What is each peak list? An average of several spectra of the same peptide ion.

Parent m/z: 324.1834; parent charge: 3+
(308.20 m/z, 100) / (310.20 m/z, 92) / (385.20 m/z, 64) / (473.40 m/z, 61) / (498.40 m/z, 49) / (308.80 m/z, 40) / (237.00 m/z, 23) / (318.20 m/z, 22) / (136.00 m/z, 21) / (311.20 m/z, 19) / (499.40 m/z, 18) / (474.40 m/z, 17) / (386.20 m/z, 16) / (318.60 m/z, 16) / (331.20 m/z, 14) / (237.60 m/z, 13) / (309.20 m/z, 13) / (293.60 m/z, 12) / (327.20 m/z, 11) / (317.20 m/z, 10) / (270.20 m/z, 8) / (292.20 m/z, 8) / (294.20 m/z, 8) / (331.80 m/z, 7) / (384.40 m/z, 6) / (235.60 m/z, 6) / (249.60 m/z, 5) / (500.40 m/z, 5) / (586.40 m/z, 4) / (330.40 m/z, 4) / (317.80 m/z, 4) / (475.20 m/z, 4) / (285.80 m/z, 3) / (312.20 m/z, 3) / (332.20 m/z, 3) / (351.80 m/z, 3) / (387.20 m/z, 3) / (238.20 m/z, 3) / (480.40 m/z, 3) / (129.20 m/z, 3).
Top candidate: RLDLYYK
Conf.: 95%
Backbone bonds with an ion: 4 of 6 | Residues the ladder does not order: R1-L2, Y6-K7
Peaks accounted for: [(136.00, "imm(Y)"), (249.60, "b4^2"), (270.20, "b2"), (292.20, "y2-H2O"), (293.60, "y4^2"), (310.20, "y2"), (318.20, "prec-H2O^3"), (331.20, "b5^2"), (385.20, "b3"), (386.20, "b3 iso1"), (473.40, "y3"), (474.40, "y3 iso1"), (480.40, "b4-H2O"), (498.40, "b4"), (499.40, "b4 iso1"), (586.40, "y4")]

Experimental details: Sampled organism(s): Danio rerio. The experiment used CID for fragmentation. MS2 resolution: low (0.5 m/z tolerance).